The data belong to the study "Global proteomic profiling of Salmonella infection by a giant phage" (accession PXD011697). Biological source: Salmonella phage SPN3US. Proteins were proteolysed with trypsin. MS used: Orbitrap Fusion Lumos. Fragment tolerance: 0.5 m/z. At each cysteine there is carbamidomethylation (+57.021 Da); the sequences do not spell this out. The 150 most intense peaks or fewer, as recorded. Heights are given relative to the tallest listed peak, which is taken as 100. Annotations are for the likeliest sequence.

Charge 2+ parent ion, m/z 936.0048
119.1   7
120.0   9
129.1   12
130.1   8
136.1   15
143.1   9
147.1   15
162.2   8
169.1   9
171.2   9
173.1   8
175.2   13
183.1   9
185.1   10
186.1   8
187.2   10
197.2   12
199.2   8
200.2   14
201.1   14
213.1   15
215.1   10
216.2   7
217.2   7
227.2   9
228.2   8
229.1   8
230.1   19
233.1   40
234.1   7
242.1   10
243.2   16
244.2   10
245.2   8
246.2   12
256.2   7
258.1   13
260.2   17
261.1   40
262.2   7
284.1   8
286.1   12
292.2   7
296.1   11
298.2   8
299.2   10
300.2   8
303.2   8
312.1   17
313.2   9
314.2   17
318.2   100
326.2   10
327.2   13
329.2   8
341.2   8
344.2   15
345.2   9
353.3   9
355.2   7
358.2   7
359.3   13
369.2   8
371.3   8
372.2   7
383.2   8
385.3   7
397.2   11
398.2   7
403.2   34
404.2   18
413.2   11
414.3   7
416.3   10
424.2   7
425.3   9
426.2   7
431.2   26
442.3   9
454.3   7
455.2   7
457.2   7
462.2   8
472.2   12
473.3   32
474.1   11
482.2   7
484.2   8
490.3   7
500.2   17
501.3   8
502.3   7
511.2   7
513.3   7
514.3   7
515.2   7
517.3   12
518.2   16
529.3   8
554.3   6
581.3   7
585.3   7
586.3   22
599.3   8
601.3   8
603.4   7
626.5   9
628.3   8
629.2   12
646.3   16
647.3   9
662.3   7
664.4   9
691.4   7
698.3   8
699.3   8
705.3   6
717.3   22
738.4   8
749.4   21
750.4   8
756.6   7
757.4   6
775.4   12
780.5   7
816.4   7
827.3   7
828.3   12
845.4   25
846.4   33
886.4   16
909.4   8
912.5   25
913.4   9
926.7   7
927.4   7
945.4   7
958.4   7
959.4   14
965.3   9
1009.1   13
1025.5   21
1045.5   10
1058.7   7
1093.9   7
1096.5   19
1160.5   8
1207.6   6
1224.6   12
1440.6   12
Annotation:
- 129.1: y1-H2O
- 136.1: imm. Y
- 147.1: y1
- 162.2: a1
- 233.1: a2
- 242.1: y2-H2O
- 260.2: y2
- 261.1: b2
- 318.2: b3
- 341.2: y3-H2O
- 359.3: y3
- 403.2: a4
- 413.2: b4-H2O
- 416.3: y4
- 431.2: b4
- 473.3: y5
- 474.1: y5 iso1
- 490.3: a5
- 500.2: b5-H2O
- 513.3: y9++
- 518.2: b5
- 586.3: y6
- 629.2: b6-H2O
- 749.4: y7
- 750.4: y7 iso1
- 775.4: b7
- 828.3: b8-H2O
- 846.4: b8
- 912.5: y8
- 913.4: y8 iso1
- 959.4: b9
- 1025.5: y9
- 1096.5: y10
- 1207.6: y11-NH3
- 1224.6: y11
- 1440.6: y13
First choice: (+26)-YAGLSEQALYYIGGVIK
Chance of being right: 85%
Alternative assignments: anything else 15%
Modified residues: an acetaldehyde adduct on the N-terminus; Calculated mass: 1869.9877 Da; Mass error: +4.0 ppm; Matched intensity: 39%; Backbone bonds with an ion: 15 of 16; Precursor neutral mass: 1869.995 Da; Residues the ladder does not order: Y1-A2